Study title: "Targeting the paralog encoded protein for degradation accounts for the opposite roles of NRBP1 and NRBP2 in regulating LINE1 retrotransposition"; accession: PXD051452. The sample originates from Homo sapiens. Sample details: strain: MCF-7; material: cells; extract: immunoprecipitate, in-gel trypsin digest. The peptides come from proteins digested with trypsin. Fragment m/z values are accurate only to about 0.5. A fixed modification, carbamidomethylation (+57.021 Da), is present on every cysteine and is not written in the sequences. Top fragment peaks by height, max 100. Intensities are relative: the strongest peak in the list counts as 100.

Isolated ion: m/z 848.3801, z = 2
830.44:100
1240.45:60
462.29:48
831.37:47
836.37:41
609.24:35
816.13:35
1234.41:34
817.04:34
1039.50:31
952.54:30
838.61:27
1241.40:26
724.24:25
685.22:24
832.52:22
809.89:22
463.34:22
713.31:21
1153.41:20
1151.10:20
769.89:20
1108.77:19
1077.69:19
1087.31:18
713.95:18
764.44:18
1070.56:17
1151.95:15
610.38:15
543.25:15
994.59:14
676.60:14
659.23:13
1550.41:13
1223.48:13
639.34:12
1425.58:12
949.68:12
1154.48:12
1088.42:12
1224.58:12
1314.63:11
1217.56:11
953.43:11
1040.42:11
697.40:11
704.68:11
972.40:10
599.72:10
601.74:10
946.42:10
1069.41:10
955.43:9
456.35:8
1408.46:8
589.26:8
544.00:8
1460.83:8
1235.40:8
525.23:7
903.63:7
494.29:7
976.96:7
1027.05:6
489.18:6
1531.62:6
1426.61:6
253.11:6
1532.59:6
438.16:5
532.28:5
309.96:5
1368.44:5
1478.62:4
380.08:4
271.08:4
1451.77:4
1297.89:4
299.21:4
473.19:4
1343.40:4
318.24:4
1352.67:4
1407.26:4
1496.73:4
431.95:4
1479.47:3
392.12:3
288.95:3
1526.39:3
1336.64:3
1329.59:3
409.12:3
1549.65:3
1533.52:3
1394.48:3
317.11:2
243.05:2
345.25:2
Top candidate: (ac)-DLGQSNSDLDM(ox)PFAK (medium)
What each peak is: 243.05 = a2 | 253.11 = b2-18 | 271.08 = b2 | 309.96 = b3-18 | 438.16 = b4-18 | 462.29 = y4 | 525.23 = b5-18 | 543.25 = b5 | 609.24 = y5 | 610.38 = y5 iso1 | 639.34 = b6-18 | 685.22 = y12(2+) | 713.31 = y13(2+) | 724.24 = y6 | 769.89 = y14(2+) | 955.43 = b9-17 | 972.40 = b9 | 1039.50 = y9 | 1040.42 = y9 iso1 | 1069.41 = b10-18 | 1087.31 = b10 | 1088.42 = b10 iso1 | 1153.41 = y10 | 1154.48 = y10 iso1 | 1223.48 = y11-17 | 1224.58 = y11-17 iso1 | 1234.41 = b11 | 1235.40 = b11 iso1 | 1240.45 = y11 | 1241.40 = y11 iso1 | 1368.44 = y12 | 1425.58 = y13 | 1426.61 = y13 iso1 | 1478.62 = b13 | 1479.47 = b13 iso1 | 1531.62 = b14-18 | 1549.65 = b14